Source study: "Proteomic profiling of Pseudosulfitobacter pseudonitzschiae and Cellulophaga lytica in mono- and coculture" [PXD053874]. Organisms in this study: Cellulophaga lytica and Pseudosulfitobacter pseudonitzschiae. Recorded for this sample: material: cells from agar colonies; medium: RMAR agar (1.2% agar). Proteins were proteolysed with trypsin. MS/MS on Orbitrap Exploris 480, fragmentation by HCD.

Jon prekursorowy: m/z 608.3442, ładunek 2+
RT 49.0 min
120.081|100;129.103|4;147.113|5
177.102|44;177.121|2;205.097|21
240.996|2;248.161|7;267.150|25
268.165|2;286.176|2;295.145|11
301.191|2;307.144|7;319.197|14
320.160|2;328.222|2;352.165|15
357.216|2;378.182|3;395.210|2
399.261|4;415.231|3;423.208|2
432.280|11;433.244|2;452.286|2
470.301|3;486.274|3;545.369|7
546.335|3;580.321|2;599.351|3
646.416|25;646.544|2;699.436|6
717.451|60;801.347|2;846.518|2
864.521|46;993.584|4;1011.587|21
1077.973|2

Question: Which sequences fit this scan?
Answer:
1. GFFFATLLATK [99%]

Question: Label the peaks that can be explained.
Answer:
  120.081 F immonium
  129.103 y1-H2O
  147.113 y1
  177.102 a2
  205.097 b2
  248.161 y2
  267.150 int FF-CO
  268.165 int ATL-H2O
  286.176 int ATL
  295.145 int FF
  301.191 y3-H2O
  319.197 y3
  320.160 int FAT
  328.222 int TLL
  352.165 b3
  399.261 int ATLL
  432.280 y4
  433.244 int FATL
  545.369 y5
  646.416 y6
  699.436 y7-H2O
  717.451 y7
  846.518 y8-H2O
  864.521 y8
  993.584 y9-H2O
  1011.587 y9

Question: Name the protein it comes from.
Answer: Adenine phosphoribosyltransferase (apt, F0RH06, Cellulophaga lytica), residues 59 to 69.

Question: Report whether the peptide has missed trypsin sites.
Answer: None present.

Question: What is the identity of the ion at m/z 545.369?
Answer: What appears at m/z 545.369 is y5, namely the last 5 residues (LLATK), charge 1+.

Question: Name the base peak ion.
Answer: For m/z 120.081, the assignment is F immonium: the immonium ion of phenylalanine.